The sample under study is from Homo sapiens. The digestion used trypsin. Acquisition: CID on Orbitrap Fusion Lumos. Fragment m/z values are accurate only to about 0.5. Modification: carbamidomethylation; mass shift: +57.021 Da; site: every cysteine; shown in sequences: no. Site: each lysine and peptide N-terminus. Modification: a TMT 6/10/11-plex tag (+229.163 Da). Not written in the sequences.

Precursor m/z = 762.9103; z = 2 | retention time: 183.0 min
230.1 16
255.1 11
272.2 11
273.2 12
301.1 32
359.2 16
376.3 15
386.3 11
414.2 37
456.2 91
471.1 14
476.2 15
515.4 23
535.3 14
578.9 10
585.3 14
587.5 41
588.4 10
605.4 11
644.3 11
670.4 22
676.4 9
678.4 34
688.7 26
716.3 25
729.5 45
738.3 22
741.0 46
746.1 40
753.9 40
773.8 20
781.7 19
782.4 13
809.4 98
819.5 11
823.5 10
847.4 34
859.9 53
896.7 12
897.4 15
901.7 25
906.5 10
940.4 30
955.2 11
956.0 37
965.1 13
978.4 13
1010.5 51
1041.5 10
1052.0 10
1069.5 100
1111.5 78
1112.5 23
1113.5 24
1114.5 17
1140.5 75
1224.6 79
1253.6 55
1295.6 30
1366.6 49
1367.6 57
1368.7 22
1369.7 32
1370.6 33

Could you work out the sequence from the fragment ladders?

Precursor record: m/z 762.9103 | charge 2+ | neutral mass 1523.806 Da.

Start at 19.018 (water plus a proton) and follow the y series from the C-terminus:
y2 272.2: +253.2 = perhaps P + R (order unknown)
y4 456.2: +184.0 = perhaps A + L/I, or P + S (order unknown)
y5 585.3: +129.1 = E
y6 716.3: +131.0 = M
y7 847.4: +131.1 = M
y8 1010.5: +163.1 = Y
y9 1111.5: +101.0 = T
y10 1224.6: +113.1 = L/I
Beyond the last y ion, up to the whole peptide (MH+): 300.2 = A with the terminal +229.16

b series, reading in from the N-terminus, initial value a proton (1.007):
b1 301.1: +300.1 = A with the terminal +229.16
b2 414.2: +113.1 = L/I
b3 515.4: +101.2 = T
b4 678.4: +163.0 = Y
b5 809.4: +131.0 = M
b6 940.4: +131.0 = M
b7 1069.5: +129.1 = E
b8 1140.5: +71.0 = A
b9 1253.6: +113.1 = L/I
Spacing between the final b ion and MH+ minus water: 253.2 = perhaps P + R (order unknown)

Together the steps give ALTYMMEAL(253.2 Da), with each open stretch written as its mass. Leu and Ile weigh the same, so both are written L.

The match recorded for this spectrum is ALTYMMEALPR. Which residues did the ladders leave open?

- PR: calculated 253.154, observed 253.2
Calculated mass 1523.804 Da; observed 1523.806 Da.

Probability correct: 0.99
Interpreted peaks:
b7 1069.5
b5 809.4
y4 456.2
y10 1224.6
y9 1111.5
b8 1140.5
b9 1253.6
y8 1010.5
parent-H2O^2 753.9
b2 414.2
y7 847.4
b4 678.4
b1 301.1
b6 940.4
y6 716.3
b3 515.4
y9+i 1112.5
y6^2 359.2
y5 585.3
a1 273.2
y2-NH3 255.1
y2 272.2
a2 386.3
a7 1041.5